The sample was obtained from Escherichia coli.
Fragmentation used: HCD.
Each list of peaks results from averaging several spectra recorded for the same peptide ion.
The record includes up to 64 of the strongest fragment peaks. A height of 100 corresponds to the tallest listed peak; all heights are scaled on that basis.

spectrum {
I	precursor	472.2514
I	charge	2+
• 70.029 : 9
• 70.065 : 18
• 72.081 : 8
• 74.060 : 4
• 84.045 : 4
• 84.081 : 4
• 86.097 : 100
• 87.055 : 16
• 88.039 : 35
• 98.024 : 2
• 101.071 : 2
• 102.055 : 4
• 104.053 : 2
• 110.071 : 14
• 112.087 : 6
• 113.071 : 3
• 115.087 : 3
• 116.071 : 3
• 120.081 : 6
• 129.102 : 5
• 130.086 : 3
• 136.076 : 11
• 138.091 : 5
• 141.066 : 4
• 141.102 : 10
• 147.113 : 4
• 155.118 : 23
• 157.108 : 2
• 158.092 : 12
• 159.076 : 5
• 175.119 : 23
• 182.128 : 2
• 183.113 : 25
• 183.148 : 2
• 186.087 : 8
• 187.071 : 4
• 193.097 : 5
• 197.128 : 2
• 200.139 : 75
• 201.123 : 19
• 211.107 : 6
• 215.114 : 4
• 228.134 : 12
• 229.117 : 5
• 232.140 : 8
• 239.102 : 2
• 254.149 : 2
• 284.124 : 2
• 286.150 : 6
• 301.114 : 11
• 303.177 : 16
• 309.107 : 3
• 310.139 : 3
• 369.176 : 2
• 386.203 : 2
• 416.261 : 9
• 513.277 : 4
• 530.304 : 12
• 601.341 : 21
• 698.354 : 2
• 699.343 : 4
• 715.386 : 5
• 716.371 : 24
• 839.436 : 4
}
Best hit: NLN[+0.9840]ANIAGR 95%
Chemical formula: C38H66N14O14
Ions assigned: 175.119: y1 +R | 232.140: y2 +G | 303.177: y3 +A | 416.261: y4 +I | 530.304: y5 +N | 601.341: y6 +A | 716.371: y7 +N[+0.9840] | 228.134: b2 +NL | 157.108: y1-H2O | 158.092: y1-NH3 | 215.114: y2-NH3 | 286.150: y3-NH3 | 513.277: y5-NH3 | 699.343: y7-NH3 | 211.107: b2-NH3 | 87.055: a1 | 200.139: a2 | 159.076: int(N[+0.9840]A-CO) | 186.087: int(AN) | 187.071: int(N[+0.9840]A) | 201.123: int(LN[+0.9840]-CO) | 229.117: int(LN[+0.9840]) | 301.114: int(N[+0.9840]AN) | 86.097: imm(L/I) | 112.087: imm(R-NH3)